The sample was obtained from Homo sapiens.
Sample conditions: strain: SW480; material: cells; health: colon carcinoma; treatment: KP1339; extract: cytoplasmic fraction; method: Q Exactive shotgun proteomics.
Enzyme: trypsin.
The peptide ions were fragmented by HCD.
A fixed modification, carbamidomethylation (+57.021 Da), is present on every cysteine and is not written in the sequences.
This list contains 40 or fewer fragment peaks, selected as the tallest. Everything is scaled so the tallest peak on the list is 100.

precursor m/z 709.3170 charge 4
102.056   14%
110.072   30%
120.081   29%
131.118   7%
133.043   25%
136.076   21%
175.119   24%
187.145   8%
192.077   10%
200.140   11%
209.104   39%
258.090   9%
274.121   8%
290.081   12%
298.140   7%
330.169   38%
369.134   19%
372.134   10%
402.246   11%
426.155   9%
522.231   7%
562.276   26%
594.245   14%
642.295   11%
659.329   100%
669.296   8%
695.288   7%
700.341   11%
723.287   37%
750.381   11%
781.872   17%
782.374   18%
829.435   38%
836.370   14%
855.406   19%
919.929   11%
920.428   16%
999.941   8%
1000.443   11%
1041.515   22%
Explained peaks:
102.056 immonium E
110.072 immonium H
120.081 immonium F
133.043 immonium C(cam)
136.076 immonium Y
175.119 y1
209.104 b2
258.090 int(PC)
274.121 int(LC)
290.081 int(CE)
298.140 int(PAE)
330.169 y5++
369.134 b3
372.134 int(PCN)
402.246 y3
426.155 b4
522.231 int(YSRD)
562.276 y4
594.245 b6
659.329 y5
695.288 a7
700.341 y12++
723.287 b7
781.872 y13++
782.374 y13++ M+1
829.435 y7
836.370 b8
855.406 y14++
919.929 y15++
920.428 y15++ M+1
999.941 y16++
1000.443 y16++ M+1
1041.515 y9
Candidate sequences:
#1 AHCGPAELCEFYSRDPDGLPCNLR | 99%
Modified residues: only the fixed ones | Monoisotopic mass: 2833.2371 Da | Precursor error: +0.6 ppm | Share of listed intensity explained: 91% | Bond coverage: 16 of 23 | Organism: Homo sapiens | Residues the ladder does not order: A1-H2, P5-A6, S13-D15, P16-D17, G18-L19, N22-L23